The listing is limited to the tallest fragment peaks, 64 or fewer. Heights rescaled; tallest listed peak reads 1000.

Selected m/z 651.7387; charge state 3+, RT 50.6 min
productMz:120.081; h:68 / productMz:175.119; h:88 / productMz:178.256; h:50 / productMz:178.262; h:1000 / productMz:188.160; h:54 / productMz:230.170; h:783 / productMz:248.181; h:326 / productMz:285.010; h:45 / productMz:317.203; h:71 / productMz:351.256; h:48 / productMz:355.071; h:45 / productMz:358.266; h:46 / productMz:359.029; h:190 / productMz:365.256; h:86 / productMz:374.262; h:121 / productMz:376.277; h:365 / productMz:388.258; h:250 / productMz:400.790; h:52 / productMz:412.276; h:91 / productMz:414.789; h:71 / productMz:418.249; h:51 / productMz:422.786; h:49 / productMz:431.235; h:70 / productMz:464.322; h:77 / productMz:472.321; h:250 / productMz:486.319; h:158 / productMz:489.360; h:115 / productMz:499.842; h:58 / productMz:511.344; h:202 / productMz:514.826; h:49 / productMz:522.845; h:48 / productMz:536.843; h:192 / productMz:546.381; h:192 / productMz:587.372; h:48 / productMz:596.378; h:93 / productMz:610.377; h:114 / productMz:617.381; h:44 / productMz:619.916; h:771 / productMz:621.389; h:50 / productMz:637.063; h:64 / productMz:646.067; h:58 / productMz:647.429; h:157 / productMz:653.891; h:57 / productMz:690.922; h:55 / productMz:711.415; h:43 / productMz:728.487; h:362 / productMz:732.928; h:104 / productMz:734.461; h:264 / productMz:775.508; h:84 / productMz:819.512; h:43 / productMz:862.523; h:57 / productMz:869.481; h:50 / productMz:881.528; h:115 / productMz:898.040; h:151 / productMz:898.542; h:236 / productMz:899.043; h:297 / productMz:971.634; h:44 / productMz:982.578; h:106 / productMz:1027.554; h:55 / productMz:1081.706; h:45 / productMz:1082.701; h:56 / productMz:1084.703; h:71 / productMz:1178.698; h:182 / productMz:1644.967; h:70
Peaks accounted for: imm F at 120.081, whole tag at 230.170, b1 at 317.203, y1-18 at 358.266, y1 at 376.277, b3(2+) at 388.258, b2 at 418.249, b5(2+) at 486.319, y2 at 489.360, b6(2+) at 536.843, y3 at 546.381, b7(2+) at 610.377, prec-17(3+) at 646.067, y4 at 647.429, b8(2+) at 653.891, b10(2+) at 732.928, y5 at 734.461, b3 at 775.508, y6 at 881.528, b5 at 971.634, y7 at 982.578, y9 at 1178.698
Best candidate: [TMT6plex]-STK[TMT6plex]PVTFSTGIK[TMT6plex] - 99%
Mods: a TMT 6/10/11-plex tag on the N-terminus, a TMT 6/10/11-plex tag on K3 and a TMT 6/10/11-plex tag on K12 | Molecular formula: C81[13C]12H156N17[15N]3O24 | Theoretical neutral mass: 1952.1915 Da | Error: +1.4 ppm | Share of listed intensity explained: 38% | Species: Cricetulus griseus | Neutral mass: 1952.194 Da

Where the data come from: The sample comes from Cricetulus griseus. Experimental condition: tmt channels: CHO-K1-IgG cells, CHL-YN-IgG cells, lung tissue (triplicates); fraction: 23. Digested with trypsin. The spectra come from Orbitrap Fusion Lumos, and fragmentation was by HCD.